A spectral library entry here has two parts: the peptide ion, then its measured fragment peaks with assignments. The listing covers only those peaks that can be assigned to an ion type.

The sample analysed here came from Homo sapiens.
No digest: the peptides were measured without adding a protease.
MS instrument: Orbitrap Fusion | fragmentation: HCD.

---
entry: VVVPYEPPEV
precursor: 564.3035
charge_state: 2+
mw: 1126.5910
peakList:
- {Mz: 84.044, y: 19, ann: "immonium E-H2O"}
- {Mz: 102.055, y: 8, ann: "immonium E"}
- {Mz: 118.086, y: 42, ann: "y1"}
- {Mz: 136.076, y: 20, ann: "immonium Y"}
- {Mz: 171.149, y: 35, ann: "a2"}
- {Mz: 199.144, y: 53, ann: "b2"}
- {Mz: 229.118, y: 24, ann: "y2-H2O"}
- {Mz: 298.212, y: 24, ann: "b3"}
- {Mz: 324.155, y: 15, ann: "EPP internal"}
- {Mz: 344.182, y: 20, ann: "y3"}
- {Mz: 390.166, y: 28, ann: "PYE internal"}
- {Mz: 441.234, y: 100, ann: "y4"}
- {Mz: 487.219, y: 12, ann: "PYEP internal"}
- {Mz: 489.234, y: 10, ann: "VPYE internal"}
- {Mz: 687.370, y: 49, ann: "b6"}
- {Mz: 713.315, y: 12, ann: "PYEPPE internal"}
- {Mz: 812.381, y: 10, ann: "y7-H2O"}
- {Mz: 830.392, y: 48, ann: "y7"}
- {Mz: 1010.522, y: 35, ann: "b9"}
Posterior probability: 99%

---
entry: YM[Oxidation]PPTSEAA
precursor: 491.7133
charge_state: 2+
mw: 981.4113
peakList:
- {Mz: 84.044, y: 34, ann: "immonium E-H2O"}
- {Mz: 90.055, y: 43, ann: "y1"}
- {Mz: 102.055, y: 70, ann: "immonium E"}
- {Mz: 136.075, y: 23, ann: "immonium Y"}
- {Mz: 161.092, y: 100, ann: "y2"}
- {Mz: 272.124, y: 5, ann: "y3-H2O"}
- {Mz: 311.106, y: 15, ann: "b2"}
- {Mz: 606.259, y: 8, ann: "b5"}
- {Mz: 672.318, y: 5, ann: "y7"}
- {Mz: 675.283, y: 6, ann: "b6-H2O"}
- {Mz: 693.290, y: 9, ann: "b6"}
- {Mz: 758.334, y: 7, ann: "b7-CH4SO"}
- {Mz: 822.332, y: 31, ann: "b7"}
Posterior probability: 99%